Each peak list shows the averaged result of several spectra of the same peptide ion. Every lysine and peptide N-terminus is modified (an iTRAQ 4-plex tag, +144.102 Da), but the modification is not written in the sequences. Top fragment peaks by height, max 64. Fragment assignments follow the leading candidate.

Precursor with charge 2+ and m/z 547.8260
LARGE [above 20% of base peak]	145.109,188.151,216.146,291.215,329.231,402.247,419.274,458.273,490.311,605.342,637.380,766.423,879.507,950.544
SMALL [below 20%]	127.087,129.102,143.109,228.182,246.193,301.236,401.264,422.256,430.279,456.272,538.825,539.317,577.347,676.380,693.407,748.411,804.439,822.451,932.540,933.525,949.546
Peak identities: 291.215 [y1 +K]; 419.274 [y2 +Q]; 490.311 [y3 +A]; 637.380 [y4 +F]; 766.423 [y5 +E]; 879.507 [y6 +I]; 216.146 [b1 +A]; 329.231 [b2 +I]; 458.273 [b3 +E]; 605.342 [b4 +F]; 676.380 [b5 +A]; 804.439 [b6 +Q]; 401.264 [y2-H2O]; 402.247 [y2-NH3]; 748.411 [y5-H2O]; 188.151 [a1]; 301.236 [a2]; 430.279 [a3]; 577.347 [a4]; 538.825 [parent-H2O²⁺]; 539.317 [parent-NH3²⁺]; 145.109 [cleaved tag]
Sequences that fit:
- AIEFAQK - very high, 99%
PTMs: only the fixed ones; Molecular formula: C45[13C]6H83N11[15N]2O13; Monoisotopic mass: 1093.6375 Da; Matched intensity: 84%; Backbone bonds with an ion: 6 of 6

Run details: The sample was prepared from Plasmodium falciparum. The fragments were produced by HCD.